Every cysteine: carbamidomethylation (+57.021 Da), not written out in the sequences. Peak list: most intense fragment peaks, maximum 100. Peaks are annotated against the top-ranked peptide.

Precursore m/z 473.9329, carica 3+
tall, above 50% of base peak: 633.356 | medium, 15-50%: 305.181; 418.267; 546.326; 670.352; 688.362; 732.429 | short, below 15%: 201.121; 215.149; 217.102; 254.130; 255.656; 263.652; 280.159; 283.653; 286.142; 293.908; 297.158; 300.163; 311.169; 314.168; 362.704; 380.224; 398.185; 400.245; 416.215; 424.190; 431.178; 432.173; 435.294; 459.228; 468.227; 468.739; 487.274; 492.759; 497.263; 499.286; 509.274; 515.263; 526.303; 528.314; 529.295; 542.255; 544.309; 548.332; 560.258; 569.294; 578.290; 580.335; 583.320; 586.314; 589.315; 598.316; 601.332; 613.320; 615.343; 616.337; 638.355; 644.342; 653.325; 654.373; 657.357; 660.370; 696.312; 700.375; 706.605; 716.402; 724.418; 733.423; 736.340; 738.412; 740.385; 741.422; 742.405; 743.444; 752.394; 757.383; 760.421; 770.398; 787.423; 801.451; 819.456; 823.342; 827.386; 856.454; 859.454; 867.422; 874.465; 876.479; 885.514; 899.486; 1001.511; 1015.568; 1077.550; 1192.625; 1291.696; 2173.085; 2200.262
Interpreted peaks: 201.121 is y2-NH3, 263.652 is b5-H2O 2+, 305.181 is y3, 416.215 is KDAT internal, 418.267 is y4, 492.759 is b10-H2O 2+, 526.303 is b5-H2O, 528.314 is y5-H2O, 529.295 is y5-NH3, 544.309 is b5, 546.326 is y5, 583.320 is b6-H2O, 601.332 is b6, 615.343 is y6-H2O, 616.337 is y6-NH3, 633.356 is y6, 660.370 is a7, 670.352 is b7-H2O, 688.362 is b7, 732.429 is y7, 770.398 is b8-NH3, 787.423 is b8, 801.451 is y8-H2O, 819.456 is y8, 856.454 is b9-H2O, 859.454 is y9-NH3, 874.465 is b9, 876.479 is y9, 1291.696 is y13
Match: KKDATGSVSQISAK
Estimated confidence: high, 99%
Lower-ranked matches: n/a
Modified residues: none; Chemical formula: C59H106N18O22; Calculated mass: 1418.7729 Da; Error: +2.8 ppm; Explained intensity: 65%; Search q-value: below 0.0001; Observed mass: 1418.777 Da

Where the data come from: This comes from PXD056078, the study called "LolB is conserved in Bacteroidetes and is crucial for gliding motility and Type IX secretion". The sample comes from Flavobacterium johnsoniae. The digestion used trypsin. Mass spectrometer used: timsTOF Pro.